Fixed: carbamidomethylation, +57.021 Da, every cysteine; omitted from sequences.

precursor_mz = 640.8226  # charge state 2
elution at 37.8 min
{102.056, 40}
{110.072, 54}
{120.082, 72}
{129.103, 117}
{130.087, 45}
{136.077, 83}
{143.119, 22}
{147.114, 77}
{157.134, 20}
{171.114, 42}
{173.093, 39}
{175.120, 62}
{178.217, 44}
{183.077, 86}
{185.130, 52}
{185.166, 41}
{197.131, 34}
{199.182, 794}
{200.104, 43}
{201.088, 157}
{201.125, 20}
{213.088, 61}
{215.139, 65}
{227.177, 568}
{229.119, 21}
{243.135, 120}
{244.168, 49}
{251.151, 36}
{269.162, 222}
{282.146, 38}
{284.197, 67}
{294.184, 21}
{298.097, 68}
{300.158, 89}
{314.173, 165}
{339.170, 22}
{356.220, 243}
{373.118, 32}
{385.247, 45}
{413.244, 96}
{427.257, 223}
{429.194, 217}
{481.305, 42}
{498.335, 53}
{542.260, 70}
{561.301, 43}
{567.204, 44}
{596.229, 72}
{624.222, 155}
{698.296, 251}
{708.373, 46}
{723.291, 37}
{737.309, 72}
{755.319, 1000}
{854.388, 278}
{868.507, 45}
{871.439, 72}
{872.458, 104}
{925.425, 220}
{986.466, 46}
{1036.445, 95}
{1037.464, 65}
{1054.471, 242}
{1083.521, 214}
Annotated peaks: y2 +HL (269.162), y3 +C (429.194), y6 +GPD (698.296), y7 +G (755.319), y8 +V (854.388), y9 +A (925.425), y10 +E (1054.471), b2 +LL (227.177), b3 +E (356.220), b4 +A (427.257), y2-H2O (251.151), y7-H2O (737.309), a2 (199.182), internal AV-CO (143.119), internal AV (171.114), internal EA-CO (173.093), internal EA-H2O (183.077), internal EA (201.088), internal PD (213.088), internal LE-CO (215.139), internal LE (243.135), internal EAV-H2O (282.146), internal CH (298.097), internal EAV (300.158), internal LEA (314.173), internal PDC (373.118), internal LEAV (413.244), imm E (102.056), imm H (110.072)
Suggested sequence: LLEAVGGPDCHL (prob. 99%)
Theoretical neutral mass: 1279.6231 Da
Error: +5.9 ppm
Explained intensity: 72%
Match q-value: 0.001
Measured neutral mass: 1279.631 Da
Peptide ends: one end was not made by the enzyme
Stretches of unproven order: G7-D9, H11-L12

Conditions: Synthetic tryptic peptides representing human proteins were made in pools of about 1,000 peptides and measured by LC-MS/MS. Runs differ by peptide pool and by fragmentation method (HCD, CID, ETD, EThCD), to build a spectral library for deep-learning spectrum prediction. Experimental condition: run type: standard; material: synthetic tryptic peptide pool. Fragmentation by HCD; spectra measured on Orbitrap Fusion ETD. Source: synthetic peptides.